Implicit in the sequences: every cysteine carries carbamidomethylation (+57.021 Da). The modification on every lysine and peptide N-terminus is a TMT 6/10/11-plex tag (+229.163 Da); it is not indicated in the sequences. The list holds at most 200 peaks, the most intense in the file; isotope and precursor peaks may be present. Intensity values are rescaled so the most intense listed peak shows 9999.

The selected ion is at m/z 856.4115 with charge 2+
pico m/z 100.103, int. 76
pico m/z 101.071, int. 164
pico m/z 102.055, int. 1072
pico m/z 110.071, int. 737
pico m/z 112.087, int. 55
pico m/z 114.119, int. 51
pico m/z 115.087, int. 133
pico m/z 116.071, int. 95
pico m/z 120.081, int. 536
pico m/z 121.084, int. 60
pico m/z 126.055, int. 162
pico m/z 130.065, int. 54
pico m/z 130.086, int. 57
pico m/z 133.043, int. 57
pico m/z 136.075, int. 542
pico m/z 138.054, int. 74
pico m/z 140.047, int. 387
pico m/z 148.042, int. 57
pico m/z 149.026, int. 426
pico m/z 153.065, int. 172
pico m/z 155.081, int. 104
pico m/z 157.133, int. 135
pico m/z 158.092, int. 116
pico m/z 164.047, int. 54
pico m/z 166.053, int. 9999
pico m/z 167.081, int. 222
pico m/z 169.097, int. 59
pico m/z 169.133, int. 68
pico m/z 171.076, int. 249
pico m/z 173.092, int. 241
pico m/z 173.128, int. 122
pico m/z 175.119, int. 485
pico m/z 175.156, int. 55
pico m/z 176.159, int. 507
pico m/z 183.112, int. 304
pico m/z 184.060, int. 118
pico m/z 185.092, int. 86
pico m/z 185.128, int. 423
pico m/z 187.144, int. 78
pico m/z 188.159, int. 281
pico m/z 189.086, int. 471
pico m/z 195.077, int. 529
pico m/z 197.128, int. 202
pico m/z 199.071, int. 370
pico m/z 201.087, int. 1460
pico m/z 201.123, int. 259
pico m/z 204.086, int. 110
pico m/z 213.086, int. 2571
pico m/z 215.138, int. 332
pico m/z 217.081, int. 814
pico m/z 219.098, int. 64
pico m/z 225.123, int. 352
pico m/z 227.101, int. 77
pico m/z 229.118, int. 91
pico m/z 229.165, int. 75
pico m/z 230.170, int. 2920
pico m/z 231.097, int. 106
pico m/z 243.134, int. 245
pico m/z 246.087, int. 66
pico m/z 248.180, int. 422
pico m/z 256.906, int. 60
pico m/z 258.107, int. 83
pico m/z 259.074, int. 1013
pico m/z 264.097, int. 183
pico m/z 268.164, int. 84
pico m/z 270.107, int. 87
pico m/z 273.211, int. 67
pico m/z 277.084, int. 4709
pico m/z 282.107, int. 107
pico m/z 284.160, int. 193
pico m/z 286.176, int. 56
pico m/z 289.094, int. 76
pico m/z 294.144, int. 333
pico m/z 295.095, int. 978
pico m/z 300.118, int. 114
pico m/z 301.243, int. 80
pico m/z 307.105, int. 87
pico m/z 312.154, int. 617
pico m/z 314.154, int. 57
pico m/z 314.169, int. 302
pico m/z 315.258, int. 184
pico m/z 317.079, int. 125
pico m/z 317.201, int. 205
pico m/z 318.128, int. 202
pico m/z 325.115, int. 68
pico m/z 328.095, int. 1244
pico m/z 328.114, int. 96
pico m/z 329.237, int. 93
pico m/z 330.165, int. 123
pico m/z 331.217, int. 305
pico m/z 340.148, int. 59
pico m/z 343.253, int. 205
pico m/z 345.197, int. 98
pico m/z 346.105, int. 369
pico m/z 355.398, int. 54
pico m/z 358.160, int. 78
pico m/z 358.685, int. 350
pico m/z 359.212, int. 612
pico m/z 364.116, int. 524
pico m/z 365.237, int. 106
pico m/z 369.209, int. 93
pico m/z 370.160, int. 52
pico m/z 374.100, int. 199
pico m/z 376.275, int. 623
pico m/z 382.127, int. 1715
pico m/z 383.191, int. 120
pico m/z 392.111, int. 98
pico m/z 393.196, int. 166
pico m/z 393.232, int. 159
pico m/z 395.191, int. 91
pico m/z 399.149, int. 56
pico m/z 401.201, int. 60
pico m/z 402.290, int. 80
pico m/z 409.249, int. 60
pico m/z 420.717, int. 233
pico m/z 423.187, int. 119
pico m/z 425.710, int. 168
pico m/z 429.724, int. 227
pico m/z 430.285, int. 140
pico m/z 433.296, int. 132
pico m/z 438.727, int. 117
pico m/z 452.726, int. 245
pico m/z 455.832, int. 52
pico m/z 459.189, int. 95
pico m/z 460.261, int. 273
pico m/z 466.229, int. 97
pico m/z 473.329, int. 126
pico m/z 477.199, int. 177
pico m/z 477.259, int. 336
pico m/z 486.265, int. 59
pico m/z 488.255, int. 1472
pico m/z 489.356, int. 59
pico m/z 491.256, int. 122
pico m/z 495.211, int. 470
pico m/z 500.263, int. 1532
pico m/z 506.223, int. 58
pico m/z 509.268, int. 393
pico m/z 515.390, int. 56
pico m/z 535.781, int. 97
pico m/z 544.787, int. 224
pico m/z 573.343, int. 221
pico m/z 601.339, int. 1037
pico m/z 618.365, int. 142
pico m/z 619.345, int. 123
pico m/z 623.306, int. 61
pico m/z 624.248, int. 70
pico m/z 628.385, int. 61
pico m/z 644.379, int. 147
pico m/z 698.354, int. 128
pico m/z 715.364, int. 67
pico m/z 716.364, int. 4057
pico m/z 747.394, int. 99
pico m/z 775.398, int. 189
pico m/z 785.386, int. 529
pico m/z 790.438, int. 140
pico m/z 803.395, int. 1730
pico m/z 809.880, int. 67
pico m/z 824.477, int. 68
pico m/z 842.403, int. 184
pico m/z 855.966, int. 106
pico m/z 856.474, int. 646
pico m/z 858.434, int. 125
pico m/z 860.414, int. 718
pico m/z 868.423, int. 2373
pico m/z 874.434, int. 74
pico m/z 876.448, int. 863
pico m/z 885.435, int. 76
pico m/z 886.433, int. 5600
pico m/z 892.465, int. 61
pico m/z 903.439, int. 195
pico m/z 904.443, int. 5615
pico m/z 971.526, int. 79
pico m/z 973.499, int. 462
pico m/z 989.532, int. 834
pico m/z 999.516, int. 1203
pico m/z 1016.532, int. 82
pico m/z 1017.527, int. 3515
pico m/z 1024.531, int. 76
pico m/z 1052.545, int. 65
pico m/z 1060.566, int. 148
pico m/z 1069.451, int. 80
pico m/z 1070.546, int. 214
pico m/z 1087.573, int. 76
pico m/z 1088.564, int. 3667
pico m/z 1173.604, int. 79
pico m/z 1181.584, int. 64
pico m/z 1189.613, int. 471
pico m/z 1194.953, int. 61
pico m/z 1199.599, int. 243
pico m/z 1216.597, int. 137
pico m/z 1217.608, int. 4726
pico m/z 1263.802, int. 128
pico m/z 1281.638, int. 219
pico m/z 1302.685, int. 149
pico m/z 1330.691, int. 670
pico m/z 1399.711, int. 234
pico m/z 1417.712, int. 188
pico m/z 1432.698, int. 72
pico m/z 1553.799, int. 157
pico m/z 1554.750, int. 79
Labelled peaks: 166.053: y1, 295.095: y2, 382.127: y3, 495.211: y4, 624.248: y5, 359.212: b1, 488.255: b2, 601.339: b3, 716.364: b4, 803.395: b5, 904.443: b6, 1017.527: b7, 1088.564: b8, 1217.608: b9, 1330.691: b10, 1417.712: b11, 148.042: y1-H2O, 231.097: y2-CH4SO, 277.084: y2-H2O, 318.128: y3-CH4SO, 364.116: y3-H2O, 477.199: y4-H2O, 698.354: b4-H2O, 785.386: b5-H2O, 886.433: b6-H2O, 999.516: b7-H2O, 1070.546: b8-H2O, 1199.599: b9-H2O, 1399.711: b11-H2O, 331.217: a1, 460.261: a2, 573.343: a3, 775.398: a5, 876.448: a6, 989.532: a7, 1060.566: a8, 1189.613: a9, 157.133: int. LA-CO, 171.076: int. ST-H2O, 173.092: int. AE-CO, 173.128: int. LS-CO, 183.112: int. LS-H2O, 185.128: int. LA, 187.144: int. TL-CO, 189.086: int. ST, 197.128: int. TL-H2O, 199.071: int. SE-H2O, 201.087: int. AE, 201.123: int. LS, 215.138: int. TL, 217.081: int. SE, 225.123: int. EL-H2O, 229.118: int. LD, 243.134: int. EL, 268.164: int. TLA-H2O, 286.176: int. TLA, 312.154: int. ELS-H2O, 314.169: int. LAE, 330.165: int. ELS, 340.148: int. ELD-H2O, 358.160: int. ELD, 401.201: int. AELS, 102.055: immonium E, 230.170: cleaved tag
Putative peptide: EELDSTLAELSEM(+15.99)
Match probability: 0.99
Calculated mass: 1710.8073 Da
Precursor mass error: +0.7 ppm
Intensity explained: 70%
Backbone bonds with an ion: 12 of 12
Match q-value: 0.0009
Organism: Nematostella vectensis
Measured neutral mass: 1710.808 Da
Order not shown by the fragments: none

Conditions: The sample under study is from Nematostella vectensis. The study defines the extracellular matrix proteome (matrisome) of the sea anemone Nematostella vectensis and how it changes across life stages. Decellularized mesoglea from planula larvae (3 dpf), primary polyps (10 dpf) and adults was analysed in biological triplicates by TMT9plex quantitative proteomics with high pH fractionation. Experimental condition: material: decellularized mesoglea (extracellular matrix). Digestion protease: trypsin. Spectra were acquired on Q Exactive.